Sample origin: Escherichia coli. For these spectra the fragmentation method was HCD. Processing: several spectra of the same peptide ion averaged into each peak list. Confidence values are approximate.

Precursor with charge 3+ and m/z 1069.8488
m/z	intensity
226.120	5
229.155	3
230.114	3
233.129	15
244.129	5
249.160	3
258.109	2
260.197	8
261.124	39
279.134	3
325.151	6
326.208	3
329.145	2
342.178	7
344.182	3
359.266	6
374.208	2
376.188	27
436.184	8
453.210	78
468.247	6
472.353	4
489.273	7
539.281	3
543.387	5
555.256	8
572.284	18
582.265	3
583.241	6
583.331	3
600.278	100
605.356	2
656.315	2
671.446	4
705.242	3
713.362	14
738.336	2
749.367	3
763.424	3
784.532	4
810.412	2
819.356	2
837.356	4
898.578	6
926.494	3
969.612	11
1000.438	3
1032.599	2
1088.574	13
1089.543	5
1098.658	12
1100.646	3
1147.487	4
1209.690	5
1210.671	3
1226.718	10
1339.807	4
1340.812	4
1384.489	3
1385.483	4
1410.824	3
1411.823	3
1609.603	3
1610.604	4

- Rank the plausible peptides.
  1. YLSDETQYFC(+79.97)PAGLEALQEANLQALVLK: high, 99%

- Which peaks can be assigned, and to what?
  260.197 [y2 +LK] | 359.266 [y3 +V] | 472.353 [y4 +L] | 543.387 [y5 +A] | 671.446 [y6 +Q] | 784.532 [y7 +L] | 898.578 [y8 +N] | 969.612 [y9 +A] | 1098.658 [y10 +E] | 1226.718 [y11 +Q] | 1339.807 [y12 +L] | 1410.824 [y13 +A] | 837.356 [b7] | 1000.438 [b8 +Y] | 1147.487 [b9 +F] | 1209.690 [y11-NH3] | 605.356 [y11-NH3++] | 819.356 [b7-H2O] | 249.160 [a2] | 1340.812 [y12 isotope] | 1411.823 [y13 isotope]